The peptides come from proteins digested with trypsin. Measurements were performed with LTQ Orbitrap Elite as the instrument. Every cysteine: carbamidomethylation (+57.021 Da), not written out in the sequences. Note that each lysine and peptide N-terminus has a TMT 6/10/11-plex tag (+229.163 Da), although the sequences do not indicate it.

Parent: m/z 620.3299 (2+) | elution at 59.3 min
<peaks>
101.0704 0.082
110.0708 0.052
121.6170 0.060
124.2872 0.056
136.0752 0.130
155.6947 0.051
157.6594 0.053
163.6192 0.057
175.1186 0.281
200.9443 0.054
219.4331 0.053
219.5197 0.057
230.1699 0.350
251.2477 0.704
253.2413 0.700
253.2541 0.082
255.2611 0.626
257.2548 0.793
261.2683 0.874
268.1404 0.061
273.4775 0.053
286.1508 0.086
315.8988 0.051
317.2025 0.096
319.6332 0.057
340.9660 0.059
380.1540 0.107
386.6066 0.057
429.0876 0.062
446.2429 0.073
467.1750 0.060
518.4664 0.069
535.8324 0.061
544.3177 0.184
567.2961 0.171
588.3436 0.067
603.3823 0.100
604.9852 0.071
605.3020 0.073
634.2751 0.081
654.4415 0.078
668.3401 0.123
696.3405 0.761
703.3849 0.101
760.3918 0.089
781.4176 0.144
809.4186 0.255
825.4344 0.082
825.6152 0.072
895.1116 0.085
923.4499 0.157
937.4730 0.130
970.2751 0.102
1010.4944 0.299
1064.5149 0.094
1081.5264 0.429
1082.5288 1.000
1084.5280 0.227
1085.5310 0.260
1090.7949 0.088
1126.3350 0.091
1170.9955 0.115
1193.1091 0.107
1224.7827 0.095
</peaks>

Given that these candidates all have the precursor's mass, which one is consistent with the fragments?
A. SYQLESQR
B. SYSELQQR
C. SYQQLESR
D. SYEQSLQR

B (SYSELQQR).

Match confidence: firm
Assigned peaks:
y1	175.1186
y4	544.3177
y6	760.3918
y7	923.4499
b1	317.2025
b3	567.2961
b4	696.3405
b5	809.4186
b6	937.4730
y2-NH3	286.1508
a4	668.3401
Q immonium	101.0704
Y immonium	136.0752
intact tag	230.1699